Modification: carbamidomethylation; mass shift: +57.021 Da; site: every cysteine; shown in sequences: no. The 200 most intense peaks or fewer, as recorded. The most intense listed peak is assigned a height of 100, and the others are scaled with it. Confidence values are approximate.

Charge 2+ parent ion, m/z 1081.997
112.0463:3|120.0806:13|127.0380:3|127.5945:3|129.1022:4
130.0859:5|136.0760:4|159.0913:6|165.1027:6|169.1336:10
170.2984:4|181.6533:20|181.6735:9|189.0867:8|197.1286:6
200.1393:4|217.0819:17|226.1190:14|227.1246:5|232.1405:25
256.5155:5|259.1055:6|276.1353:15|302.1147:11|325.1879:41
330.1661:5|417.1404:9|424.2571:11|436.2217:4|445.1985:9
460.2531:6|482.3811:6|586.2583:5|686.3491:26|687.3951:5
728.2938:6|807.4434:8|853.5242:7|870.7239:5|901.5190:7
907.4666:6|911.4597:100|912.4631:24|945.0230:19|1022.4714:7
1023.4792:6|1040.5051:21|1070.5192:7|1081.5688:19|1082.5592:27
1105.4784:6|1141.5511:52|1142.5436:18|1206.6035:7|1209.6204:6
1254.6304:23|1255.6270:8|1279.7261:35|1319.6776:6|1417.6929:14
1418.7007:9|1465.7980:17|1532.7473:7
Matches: {"SEIDWDYLTEPQPELDGR": "99%"}
Chemical formula: C95H139N23O35 | Monoisotopic mass: 2161.9804 Da | Organism: Mycobacterium tuberculosis
Annotated peaks: 911.4597 is y8, 1141.5511 is y10, 686.3491 is y6, 232.1405 is y2, 912.4631 is y8 isotope, 1254.6304 is y11, 1040.5051 is y9, 217.0819 is b2, 1417.6929 is y12, 226.1190 is PQ internal, 302.1147 is DW internal, 445.1985 is b4, 417.1404 is DWD internal, 1418.7007 is y12 isotope, 189.0867 is a2, 1255.6270 is y11 isotope, 460.2531 is y4, 159.0913 is immonium W, 1105.4784 is b9-H2O, 728.2938 is b6-H2O, 330.1661 is b3, 227.1246 is PQ internal isotope, 136.0760 is immonium Y

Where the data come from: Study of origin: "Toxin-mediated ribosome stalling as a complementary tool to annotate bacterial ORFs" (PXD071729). The sample was taken from Mycobacterium tuberculosis H37Rv. The protein sample was treated with trypsin for digestion. Instrument used: Orbitrap Eclipse.